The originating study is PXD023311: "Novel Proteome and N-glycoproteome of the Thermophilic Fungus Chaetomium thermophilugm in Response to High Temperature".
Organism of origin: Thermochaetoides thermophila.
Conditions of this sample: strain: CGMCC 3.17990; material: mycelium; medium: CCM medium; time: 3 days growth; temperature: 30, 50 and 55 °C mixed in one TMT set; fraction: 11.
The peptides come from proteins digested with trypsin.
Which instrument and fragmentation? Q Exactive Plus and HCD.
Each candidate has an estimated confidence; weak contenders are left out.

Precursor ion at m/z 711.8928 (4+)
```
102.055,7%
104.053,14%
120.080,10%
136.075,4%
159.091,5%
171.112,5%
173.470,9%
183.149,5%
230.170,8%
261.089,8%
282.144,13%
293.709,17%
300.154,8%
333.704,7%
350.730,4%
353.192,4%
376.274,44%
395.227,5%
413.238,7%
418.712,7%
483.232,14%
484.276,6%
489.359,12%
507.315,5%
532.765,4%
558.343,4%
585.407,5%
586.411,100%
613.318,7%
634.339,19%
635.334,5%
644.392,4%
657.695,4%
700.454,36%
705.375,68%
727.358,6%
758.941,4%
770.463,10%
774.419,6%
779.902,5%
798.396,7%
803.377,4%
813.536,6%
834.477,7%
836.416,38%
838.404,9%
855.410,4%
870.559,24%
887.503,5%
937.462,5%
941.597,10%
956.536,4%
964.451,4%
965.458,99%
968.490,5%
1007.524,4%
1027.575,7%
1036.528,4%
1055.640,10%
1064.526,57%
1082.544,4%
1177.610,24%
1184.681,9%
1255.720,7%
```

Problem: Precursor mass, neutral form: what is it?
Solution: The calculation (m/z − 1.00728) × 4 returns 2843.542 Da.

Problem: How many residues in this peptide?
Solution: 23 amino acid residues.

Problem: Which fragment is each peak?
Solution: y(1) +K(tmt) = 376.27, y(2) +I = 489.36, y(3) +P = 586.41, y(3)^2 = 293.71, y(4) +N = 700.45, y(4)^2 = 350.73, y(5) +L = 813.54, y(6) +G = 870.56, y(7) +A = 941.60, y(8) +N = 1055.64, y(9) +E = 1184.68, y(10) +A = 1255.72, y(14)^2 = 834.48, b(4) = 634.34, b(5) +A = 705.38, b(6) +M = 836.42, b(7) +E = 965.46, b(8) +V = 1064.53, b(9) +I = 1177.61, a(7) = 937.46, a(8) = 1036.53, internal GL = 171.11, internal ME = 261.09, internal PTT-H2O = 282.14, internal PTT = 300.15, internal IPTT = 413.24, internal PTTLA = 484.28, internal PTTLAE = 613.32, imm. E = 102.06, imm. M = 104.05, imm. F = 120.08, whole tag = 230.17

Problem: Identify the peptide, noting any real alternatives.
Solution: (tmt)-AFADAMEVIPTTLAENAGLNPIK(tmt)
P(correct): 99%

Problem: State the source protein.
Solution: T-complex protein 1 subunit delta (CTHT_0054460, G0SBR0, Chaetomium thermophilum), residues 470 to 492.

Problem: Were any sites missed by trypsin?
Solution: It has none.